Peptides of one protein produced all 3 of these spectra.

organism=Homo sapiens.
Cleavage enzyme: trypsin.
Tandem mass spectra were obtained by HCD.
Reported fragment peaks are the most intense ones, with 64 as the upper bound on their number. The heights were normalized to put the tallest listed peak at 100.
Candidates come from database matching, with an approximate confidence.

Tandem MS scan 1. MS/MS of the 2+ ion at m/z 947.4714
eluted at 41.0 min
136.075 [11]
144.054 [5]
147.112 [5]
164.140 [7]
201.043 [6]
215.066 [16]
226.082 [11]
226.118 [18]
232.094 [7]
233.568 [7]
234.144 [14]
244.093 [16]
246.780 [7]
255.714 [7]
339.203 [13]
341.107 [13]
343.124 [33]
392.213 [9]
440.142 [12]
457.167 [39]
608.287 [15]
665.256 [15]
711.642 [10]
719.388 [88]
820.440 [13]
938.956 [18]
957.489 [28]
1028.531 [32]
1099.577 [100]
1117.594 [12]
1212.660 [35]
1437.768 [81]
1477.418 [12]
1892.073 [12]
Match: (ac)-GDQNPQIAAHVISEASSK
Estimated probability: 99%
Close rivals: none
Peak annotations: {"147.112": "y1", "215.066": "b2", "226.118": "internal-PQ", "234.144": "y2", "244.093": "internal-DQ", "339.203": "internal-PQI", "343.124": "b3", "392.213": "y4", "440.142": "b4-NH3", "457.167": "b4", "608.287": "y6", "665.256": "b6-NH3", "719.388": "y14++", "820.440": "y8", "938.956": "precursor-NH3++", "957.489": "y9", "1028.531": "y10", "1099.577": "y11", "1212.660": "y12", "1437.768": "y14"}

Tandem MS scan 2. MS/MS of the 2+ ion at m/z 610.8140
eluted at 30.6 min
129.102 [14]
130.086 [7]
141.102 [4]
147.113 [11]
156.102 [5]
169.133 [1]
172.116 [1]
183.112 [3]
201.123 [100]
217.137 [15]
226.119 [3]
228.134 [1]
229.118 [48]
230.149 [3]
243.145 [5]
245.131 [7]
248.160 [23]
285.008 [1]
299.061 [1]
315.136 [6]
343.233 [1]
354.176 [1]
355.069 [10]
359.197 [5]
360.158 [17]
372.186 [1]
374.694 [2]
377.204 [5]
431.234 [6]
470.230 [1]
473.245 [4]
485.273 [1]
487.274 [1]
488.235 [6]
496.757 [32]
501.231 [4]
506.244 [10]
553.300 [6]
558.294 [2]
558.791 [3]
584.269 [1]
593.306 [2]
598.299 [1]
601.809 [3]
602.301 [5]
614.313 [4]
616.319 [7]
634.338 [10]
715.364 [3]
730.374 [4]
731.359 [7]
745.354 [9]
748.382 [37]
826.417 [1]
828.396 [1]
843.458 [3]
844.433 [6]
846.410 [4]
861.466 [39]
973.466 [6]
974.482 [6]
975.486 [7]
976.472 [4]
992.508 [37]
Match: DIMLNKEETK
Estimated probability: 99%
Close rivals: none
Peak annotations: {"129.102": "y1-H2O", "130.086": "y1-NH3", "147.113": "y1", "201.123": "a2", "217.137": "internal-IM-CO", "228.134": "internal-LN", "229.118": "b2", "230.149": "y2-H2O", "243.145": "internal-NK", "245.131": "internal-IM", "248.160": "y2", "354.176": "internal-NKE-H2O", "360.158": "b3", "372.186": "internal-NKE", "374.694": "y6++", "377.204": "y3", "431.234": "y7++", "473.245": "b4", "485.273": "internal-LNKE", "488.235": "y4-H2O", "496.757": "y8++", "501.231": "internal-NKEE", "506.244": "y4", "553.300": "y9++", "601.809": "precursor-H2O++", "602.301": "precursor-NH3++", "634.338": "y5", "730.374": "y6-H2O", "731.359": "y6-NH3", "748.382": "y6", "826.417": "b7-H2O", "843.458": "y7-H2O", "861.466": "y7", "973.466": "b8", "975.486": "y8-NH3", "992.508": "y8"}

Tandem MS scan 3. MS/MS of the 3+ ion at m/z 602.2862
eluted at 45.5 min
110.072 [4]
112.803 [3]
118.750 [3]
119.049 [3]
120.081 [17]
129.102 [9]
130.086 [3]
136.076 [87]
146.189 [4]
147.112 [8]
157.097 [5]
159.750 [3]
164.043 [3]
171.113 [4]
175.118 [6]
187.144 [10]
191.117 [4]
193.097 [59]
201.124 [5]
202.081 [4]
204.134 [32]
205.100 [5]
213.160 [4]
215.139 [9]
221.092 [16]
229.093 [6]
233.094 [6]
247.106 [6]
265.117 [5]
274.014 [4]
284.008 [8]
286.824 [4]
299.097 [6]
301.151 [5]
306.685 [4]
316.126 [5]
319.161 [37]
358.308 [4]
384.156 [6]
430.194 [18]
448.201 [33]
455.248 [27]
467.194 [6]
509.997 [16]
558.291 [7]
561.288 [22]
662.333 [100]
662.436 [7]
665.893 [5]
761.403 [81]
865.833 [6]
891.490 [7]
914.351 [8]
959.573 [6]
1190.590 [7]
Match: GYYTMSNNLVTLEN(deam)GK
Estimated probability: 99%
Close rivals: none
Peak annotations: {"129.102": "y1-H2O", "130.086": "y1-NH3", "136.076": "immonium Y", "147.112": "y1", "187.144": "internal-TL-CO", "193.097": "a2", "201.124": "internal-VT", "202.081": "internal-SN", "204.134": "y2", "205.100": "internal-TM-CO", "213.160": "internal-LV", "215.139": "internal-TL", "221.092": "b2", "229.093": "internal-NN", "233.094": "internal-TM", "247.106": "internal-YT-H2O", "265.117": "internal-YT", "301.151": "y3-H2O", "316.126": "internal-SNN", "319.161": "y3", "384.156": "b3", "430.194": "y4-H2O", "448.201": "y4", "467.194": "b4-H2O", "561.288": "y5", "662.333": "y6", "761.403": "y7"}

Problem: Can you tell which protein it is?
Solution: CD40 ligand (CD40LG, P29965).

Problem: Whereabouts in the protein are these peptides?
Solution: DIMLNKEETK (97-106), GDQNPQIAAHVISEASSK (116-133), GYYTMSNNLVTLENGK (144-159).

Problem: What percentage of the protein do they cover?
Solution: 17%, that is 44 of 261 residues.